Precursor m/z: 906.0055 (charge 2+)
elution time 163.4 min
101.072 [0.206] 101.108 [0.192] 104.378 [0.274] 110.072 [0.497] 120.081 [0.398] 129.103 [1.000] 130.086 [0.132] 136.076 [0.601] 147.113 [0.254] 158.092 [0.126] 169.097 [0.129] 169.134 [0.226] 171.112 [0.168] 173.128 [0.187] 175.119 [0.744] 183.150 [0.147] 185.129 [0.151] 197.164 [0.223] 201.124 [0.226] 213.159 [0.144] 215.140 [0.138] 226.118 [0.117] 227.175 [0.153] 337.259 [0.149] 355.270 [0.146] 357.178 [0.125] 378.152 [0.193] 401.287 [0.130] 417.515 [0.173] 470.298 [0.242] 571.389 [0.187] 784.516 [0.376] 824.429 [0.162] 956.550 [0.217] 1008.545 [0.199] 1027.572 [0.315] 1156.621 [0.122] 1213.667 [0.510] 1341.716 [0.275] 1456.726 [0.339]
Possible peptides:
  KLLDQGQ(+0.98)AGDNVGILLR (confidence 0.98)
Theoretical neutral mass: 1809.9949 Da | Precursor error: +0.9 ppm | Intensity explained: 43% | Bonds covered: 10 of 16 | Organism: Bordetella bronchiseptica | Order taken from the database: K1-L3, G9-D10, N11-V12, G13-I14
Identified fragments:
- 175.119: y1
- 401.287: y3
- 571.389: y5
- 784.516: y7
- 956.550: y9
- 1027.572: y10
- 1156.621: y11
- 1213.667: y12
- 1341.716: y13
- 1456.726: y14
- 355.270: b3
- 470.298: b4
- 158.092: y1-NH3
- 337.259: b3-H2O
- 101.108: a1
- 357.178: internal LDQ
- 101.072: imm. Q

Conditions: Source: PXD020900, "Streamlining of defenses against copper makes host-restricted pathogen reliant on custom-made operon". Sample organism: Bordetella bronchiseptica. Sample conditions: material: cells; medium: Stainer-Scholte medium. Proteins were subjected to digestion with trypsin. The instrument in this experiment was Q Exactive.